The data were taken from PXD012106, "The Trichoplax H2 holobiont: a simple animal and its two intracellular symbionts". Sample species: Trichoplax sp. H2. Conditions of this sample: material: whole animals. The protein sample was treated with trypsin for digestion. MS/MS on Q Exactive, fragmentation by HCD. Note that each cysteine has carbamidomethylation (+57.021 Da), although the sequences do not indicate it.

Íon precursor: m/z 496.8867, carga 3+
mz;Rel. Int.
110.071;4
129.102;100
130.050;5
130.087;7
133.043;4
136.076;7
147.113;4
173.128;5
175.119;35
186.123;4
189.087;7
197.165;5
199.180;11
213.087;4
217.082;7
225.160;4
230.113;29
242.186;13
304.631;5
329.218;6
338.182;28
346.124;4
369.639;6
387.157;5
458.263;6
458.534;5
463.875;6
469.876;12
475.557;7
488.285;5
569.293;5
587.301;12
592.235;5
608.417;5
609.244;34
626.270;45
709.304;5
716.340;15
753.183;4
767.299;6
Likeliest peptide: KLSEEEM[Oxidation]QCYR
P(correct): 99%
Could also be: none found
Modified residues: oxidation on M7; Error: -0.1 ppm; Intensity explained: 51%; Bond coverage: 8 of 10; Precursor neutral mass: 1487.638 Da
Identified fragments: 133.04 is imm(C(cam)), 136.08 is imm(Y), 175.12 is y(1), 189.09 is SE-CO internal, 217.08 is SE internal, 225.16 is b(2)-NH3, 242.19 is b(2), 329.22 is b(3), 338.18 is y(2), 346.12 is SEE internal, 387.16 is y(5)^2, 458.26 is b(4), 475.56 is precursor-CH4SO^3, 569.29 is b(5)-H2O, 587.30 is b(5), 609.24 is y(4)-NH3, 626.27 is y(4), 709.30 is y(5)-CH4SO, 716.34 is b(6)